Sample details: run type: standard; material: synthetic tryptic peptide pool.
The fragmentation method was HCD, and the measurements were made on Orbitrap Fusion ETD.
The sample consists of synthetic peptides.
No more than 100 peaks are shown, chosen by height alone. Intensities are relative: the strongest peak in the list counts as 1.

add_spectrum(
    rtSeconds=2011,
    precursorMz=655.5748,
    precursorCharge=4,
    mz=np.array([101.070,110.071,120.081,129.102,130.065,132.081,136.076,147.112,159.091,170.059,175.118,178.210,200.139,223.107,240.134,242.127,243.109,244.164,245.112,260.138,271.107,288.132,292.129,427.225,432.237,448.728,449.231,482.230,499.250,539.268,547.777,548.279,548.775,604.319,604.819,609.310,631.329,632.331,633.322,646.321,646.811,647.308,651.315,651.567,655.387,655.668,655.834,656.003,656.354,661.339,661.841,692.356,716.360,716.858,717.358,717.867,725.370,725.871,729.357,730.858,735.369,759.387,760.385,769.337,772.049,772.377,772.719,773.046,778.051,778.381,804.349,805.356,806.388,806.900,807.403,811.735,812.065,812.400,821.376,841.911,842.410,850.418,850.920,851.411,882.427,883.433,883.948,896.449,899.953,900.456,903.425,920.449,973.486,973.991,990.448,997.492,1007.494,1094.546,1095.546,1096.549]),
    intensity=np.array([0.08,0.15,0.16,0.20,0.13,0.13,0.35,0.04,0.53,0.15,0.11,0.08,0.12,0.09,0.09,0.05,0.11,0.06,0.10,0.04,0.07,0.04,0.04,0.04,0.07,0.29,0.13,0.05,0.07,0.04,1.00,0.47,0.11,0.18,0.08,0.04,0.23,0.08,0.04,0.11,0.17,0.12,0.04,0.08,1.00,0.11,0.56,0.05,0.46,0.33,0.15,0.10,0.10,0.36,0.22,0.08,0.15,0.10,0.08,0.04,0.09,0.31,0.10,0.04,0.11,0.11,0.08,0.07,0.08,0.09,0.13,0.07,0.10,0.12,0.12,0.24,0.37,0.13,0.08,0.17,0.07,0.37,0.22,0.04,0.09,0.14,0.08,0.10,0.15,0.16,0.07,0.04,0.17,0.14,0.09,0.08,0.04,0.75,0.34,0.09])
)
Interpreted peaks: 175.118 = y1+ +R | 432.237 = y3+ +AW | 631.329 = y5+ +AQ | 759.387 = y6+ +Q | 896.449 = y7+ +H | 448.728 = y7++ | 997.492 = y8+ +T | 499.250 = y8++ | 1094.546 = y9+ +P | 547.777 = y9++ | 604.319 = y10++ +I | 661.339 = y11++ +N | 725.370 = y12++ +Q | 806.900 = y13++ +Y | 850.418 = y14++ +S | 899.953 = y15++ +V | 973.486 = y16++ +F | 778.051 = y19+++ +EEK | 811.735 = y20+++ +T | 288.132 = b2+ +WT | 821.376 = b6+ | 920.449 = b7+ +V | 539.268 = y9-NH3++ | 716.360 = y12-H2O++ | 716.858 = y12-NH3++ | 841.911 = y14-NH3++ | 804.349 = b6-NH3+ | 903.425 = b7-NH3+ | 990.448 = b8-NH3+ | 260.138 = a2+ | 651.315 = precursor-NH3++++ | 243.109 = int(QN) | 292.129 = int(YQ) | 101.070 = imm Q | 110.071 = imm H | 120.081 = imm F | 136.076 = imm Y | 159.091 = imm W | 449.231 = y7++ iso1 | 548.279 = y9++ iso1 | 548.775 = y9++ iso2 | 604.819 = y10++ iso1 | 632.331 = y5+ iso1 | 651.567 = precursor-NH3++++ iso1 | 661.841 = y11++ iso1 | 717.358 = y12-NH3++ iso1 | 717.867 = y12-NH3++ iso2 | 725.871 = y12++ iso1 | 760.385 = y6+ iso1 | 778.381 = y19+++ iso1 | 805.356 = b6-NH3+ iso1 | 807.403 = y13++ iso1 | 812.065 = y20+++ iso1 | 812.400 = y20+++ iso2 | 842.410 = y14-NH3++ iso1 | 850.920 = y14++ iso1 | 851.411 = y14++ iso2 | 900.456 = y15++ iso1 | 973.991 = y16++ iso1 | 1095.546 = y9+ iso1 | 1096.549 = y9+ iso2
Best hit: WTEEKFVSYQNIPTHQAQAWR
Assignment confidence: near certain
Mods: none | Theoretical neutral mass: 2618.2666 Da | Backbone bonds with an ion: 16 of 20 | Observed mass: 2618.270 Da | Order not shown by the fragments: E3-K5, A17-Q18, A19-W20